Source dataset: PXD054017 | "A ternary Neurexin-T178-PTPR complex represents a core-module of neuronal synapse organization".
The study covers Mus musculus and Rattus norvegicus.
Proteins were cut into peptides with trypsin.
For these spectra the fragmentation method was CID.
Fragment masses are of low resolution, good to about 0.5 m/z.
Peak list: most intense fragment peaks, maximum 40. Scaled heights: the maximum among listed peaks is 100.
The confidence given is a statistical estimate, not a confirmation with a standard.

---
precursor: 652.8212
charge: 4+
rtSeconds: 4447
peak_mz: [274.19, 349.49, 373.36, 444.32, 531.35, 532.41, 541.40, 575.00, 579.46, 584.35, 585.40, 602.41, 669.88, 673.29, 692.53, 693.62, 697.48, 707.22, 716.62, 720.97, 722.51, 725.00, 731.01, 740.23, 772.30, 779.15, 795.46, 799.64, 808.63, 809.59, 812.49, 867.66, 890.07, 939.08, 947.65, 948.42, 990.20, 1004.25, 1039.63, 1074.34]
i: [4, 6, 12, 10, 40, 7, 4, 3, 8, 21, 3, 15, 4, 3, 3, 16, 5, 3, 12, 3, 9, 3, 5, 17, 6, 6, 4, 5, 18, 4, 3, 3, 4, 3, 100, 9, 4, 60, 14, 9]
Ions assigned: 274.19 y2 +VR, 373.36 y3 +V, 444.32 y4 +A, 531.35 y5 +S, 602.41 y6 +A, 692.53 b10^2, 808.63 b12^2 +MT, 890.07 b13^2 +Y, 947.65 b14^2 +D, 1004.25 b15^2 +L, 1039.63 b16^2 +A, 693.62 b16^3, 722.51 b17^3 +S, 584.35 y6-18, 697.48 y7-18, 867.66 y15-18^2, 532.41 y5 M+1
Candidates: {"YIHQWEEIFHMTYDLASAVVR": "99%"}
Molecular formula: C121H174N30O33S
Theoretical neutral mass: 2607.2580 Da
Precursor error: -0.9 ppm
Intensity explained: 73%
Cleavages seen: 9 of 20
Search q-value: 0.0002
Precursor neutral mass: 2607.256 Da
Order taken from the database: Y1-H10, M11-T12, V20-R21